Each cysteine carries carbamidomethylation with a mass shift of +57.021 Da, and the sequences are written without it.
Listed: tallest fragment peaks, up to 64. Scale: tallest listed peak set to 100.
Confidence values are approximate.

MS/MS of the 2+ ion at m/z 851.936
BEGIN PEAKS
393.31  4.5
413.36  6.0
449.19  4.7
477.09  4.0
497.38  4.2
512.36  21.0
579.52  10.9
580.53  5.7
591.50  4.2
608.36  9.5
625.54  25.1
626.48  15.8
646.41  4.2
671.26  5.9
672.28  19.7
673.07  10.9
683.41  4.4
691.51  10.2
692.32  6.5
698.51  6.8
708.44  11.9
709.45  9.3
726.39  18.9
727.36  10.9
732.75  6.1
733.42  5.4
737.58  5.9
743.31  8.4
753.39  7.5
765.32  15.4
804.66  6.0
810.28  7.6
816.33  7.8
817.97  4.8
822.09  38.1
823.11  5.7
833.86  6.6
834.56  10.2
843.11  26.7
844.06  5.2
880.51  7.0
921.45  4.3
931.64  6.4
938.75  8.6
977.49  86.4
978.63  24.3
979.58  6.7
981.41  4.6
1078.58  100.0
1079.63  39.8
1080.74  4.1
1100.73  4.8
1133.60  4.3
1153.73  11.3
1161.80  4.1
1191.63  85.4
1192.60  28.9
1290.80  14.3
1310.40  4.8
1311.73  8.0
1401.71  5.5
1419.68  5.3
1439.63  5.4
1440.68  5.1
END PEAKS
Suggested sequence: VGQQVITPDGEGEVFK
ID confidence: near certain
Modified residues: none; Calculated mass: 1701.8574 Da; Share of listed intensity explained: 65%; Cleavages seen: 8 of 15; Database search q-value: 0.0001; Measured neutral mass: 1701.857 Da
Labelled peaks:
y10: 1078.58
y9: 977.49
y11: 1191.63
y10+i: 1079.63
y11+i: 1192.60
prec-18^2: 843.11
b6: 625.54
b5: 512.36
b7: 726.39
y7: 765.32
y12: 1290.80
y6 or b7-18: 708.44
a12: 1153.73
y5: 579.52
b7+i: 727.36
y6-17: 691.51
b6-17: 608.36
b9: 938.75
y8: 880.51
a7: 698.51
b4: 413.36
y13-17: 1401.71
y3: 393.31
b9-17: 921.45

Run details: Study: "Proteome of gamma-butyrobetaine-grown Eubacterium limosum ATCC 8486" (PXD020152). Derived from Eubacterium limosum. Sample conditions: strain: ATCC 8486; genome: CP019962.1; material: cells; treatment: gamma-butyrobetaine as growth substrate; dose: 50 mM; medium: defined anaerobic low salt medium. The peptides result from digestion with trypsin. Instrument used: Orbitrap Fusion. Low-resolution MS/MS; allow 0.5 m/z on fragment masses.